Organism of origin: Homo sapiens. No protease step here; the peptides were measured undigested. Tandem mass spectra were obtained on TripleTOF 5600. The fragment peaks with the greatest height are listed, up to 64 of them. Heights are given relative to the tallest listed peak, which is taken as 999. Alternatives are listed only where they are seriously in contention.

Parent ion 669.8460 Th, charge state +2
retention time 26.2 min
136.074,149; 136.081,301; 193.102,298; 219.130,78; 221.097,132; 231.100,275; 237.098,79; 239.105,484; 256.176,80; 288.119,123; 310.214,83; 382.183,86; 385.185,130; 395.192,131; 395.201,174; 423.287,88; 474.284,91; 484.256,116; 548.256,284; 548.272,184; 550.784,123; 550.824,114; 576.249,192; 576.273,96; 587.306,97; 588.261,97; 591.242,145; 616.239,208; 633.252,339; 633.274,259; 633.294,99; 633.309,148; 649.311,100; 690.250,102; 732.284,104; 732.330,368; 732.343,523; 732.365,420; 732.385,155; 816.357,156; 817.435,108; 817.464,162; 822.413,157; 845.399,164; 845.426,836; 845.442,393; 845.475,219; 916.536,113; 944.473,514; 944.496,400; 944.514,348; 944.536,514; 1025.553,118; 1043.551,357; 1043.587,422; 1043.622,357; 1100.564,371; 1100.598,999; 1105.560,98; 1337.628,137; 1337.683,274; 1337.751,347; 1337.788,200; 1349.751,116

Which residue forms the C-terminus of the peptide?
G, that is, glycine.

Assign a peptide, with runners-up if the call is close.
- (-17.03)-QNVNHGVLVVGYG: high, 99%

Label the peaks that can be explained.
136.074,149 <Y immonium>; 136.081,301 <?>; 193.102,298 <?>; 219.130,78 <?>; 221.097,132 <?>; 231.100,275 <?>; 237.098,79 <?>; 239.105,484 <y(2)>; 256.176,80 <?>; 288.119,123 <?>; 310.214,83 <?>; 382.183,86 <?>; 385.185,130 <?>; 395.192,131 <y(4)>; 395.201,174 <?>; 423.287,88 <?>; 474.284,91 <?>; 484.256,116 <?>; 548.256,284 <a(5)>; 548.272,184 <?>; 550.784,123 <b(11)(2+)>; 550.824,114 <?>; 576.249,192 <b(5)>; 576.273,96 <?>; 587.306,97 <?>; 588.261,97 <?>; 591.242,145 <?>; 616.239,208 <b(6)-NH3>; 633.252,339 <?>; 633.274,259 <b(6)>; 633.294,99 <?>; 633.309,148 <?>; 649.311,100 <?>; 690.250,102 <?>; 732.284,104 <?>; 732.330,368 <?>; 732.343,523 <b(7)>; 732.365,420 <?>; 732.385,155 <?>; 816.357,156 <?>; 817.435,108 <a(8)>; 817.464,162 <?>; 822.413,157 <?>; 845.399,164 <?>; 845.426,836 <b(8)>; 845.442,393 <?>; 845.475,219 <?>; 916.536,113 <?>; 944.473,514 <?>; 944.496,400 <b(9)>; 944.514,348 <?>; 944.536,514 <?>; 1025.553,118 <b(10)-H2O>; 1043.551,357 <b(10)>; 1043.587,422 <?>; 1043.622,357 <?>; 1100.564,371 <?>; 1100.598,999 <b(11)>; 1105.560,98 <?>; 1337.628,137 <?>; 1337.683,274 <?>; 1337.751,347 <?>; 1337.788,200 <?>; 1349.751,116 <?>

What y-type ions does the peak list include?
y2 and y4.

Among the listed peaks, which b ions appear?
b5, b6, b7, b8, b9, b10 and b11.

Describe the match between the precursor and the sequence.
We calculate m/z 669.8437, so the error is +3.5 ppm.

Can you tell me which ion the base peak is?
The annotation at m/z 1100.598 is b(11), which stands for the first 11 residues (QNVNHGVLVVG), charge 1+.